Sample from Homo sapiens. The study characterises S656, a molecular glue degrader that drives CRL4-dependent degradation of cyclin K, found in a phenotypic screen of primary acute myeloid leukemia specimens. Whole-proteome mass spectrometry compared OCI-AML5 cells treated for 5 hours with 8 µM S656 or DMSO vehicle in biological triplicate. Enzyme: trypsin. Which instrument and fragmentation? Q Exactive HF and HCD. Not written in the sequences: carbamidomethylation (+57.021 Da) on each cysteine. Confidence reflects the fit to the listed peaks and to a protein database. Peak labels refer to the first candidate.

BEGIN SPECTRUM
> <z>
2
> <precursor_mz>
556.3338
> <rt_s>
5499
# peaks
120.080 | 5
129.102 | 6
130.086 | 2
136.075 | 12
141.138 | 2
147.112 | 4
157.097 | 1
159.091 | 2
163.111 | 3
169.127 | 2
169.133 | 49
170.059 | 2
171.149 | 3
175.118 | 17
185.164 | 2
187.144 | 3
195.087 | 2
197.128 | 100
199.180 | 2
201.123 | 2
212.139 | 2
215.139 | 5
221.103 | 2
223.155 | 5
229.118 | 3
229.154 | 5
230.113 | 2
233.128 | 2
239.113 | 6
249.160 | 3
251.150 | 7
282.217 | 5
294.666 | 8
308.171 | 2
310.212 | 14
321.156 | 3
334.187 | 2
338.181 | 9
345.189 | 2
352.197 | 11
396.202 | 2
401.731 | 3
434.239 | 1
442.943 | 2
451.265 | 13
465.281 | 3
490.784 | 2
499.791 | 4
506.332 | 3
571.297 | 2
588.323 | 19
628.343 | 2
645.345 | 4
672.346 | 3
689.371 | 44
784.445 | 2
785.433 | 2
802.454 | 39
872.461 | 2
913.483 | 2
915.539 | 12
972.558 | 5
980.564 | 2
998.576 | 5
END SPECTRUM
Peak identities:
y1 +R 175.12
y2 +Y 338.18
y3 +L 451.27
y4 +H 588.32
y4++ 294.67
y5 +T 689.37
y5++ 345.19
y6 +L 802.45
y6++ 401.73
y7 +I 915.54
y8 +G 972.56
b2 +[Delta:H(2)C(2)]-LG 197.13
b3 +I 310.21
y2-NH3 321.16
y3-NH3 434.24
y4-NH3 571.30
y5-NH3 672.35
y6-H2O 784.45
y6-NH3 785.43
b5-H2O 506.33
a2 169.13
a3 282.22
internal-LT-CO 187.14
internal-LT 215.14
internal-TH-H2O 221.10
internal-HL-CO 223.16
internal-TH 239.11
internal-HL 251.15
internal-LTH-H2O 334.19
internal-LTH 352.20
internal-ILTH 465.28
Imm-Y 136.08
Shortlist:
* [Delta:H(2)C(2)]-LGILTHLYR (65%)
Precursor neutral mass: 1110.653 Da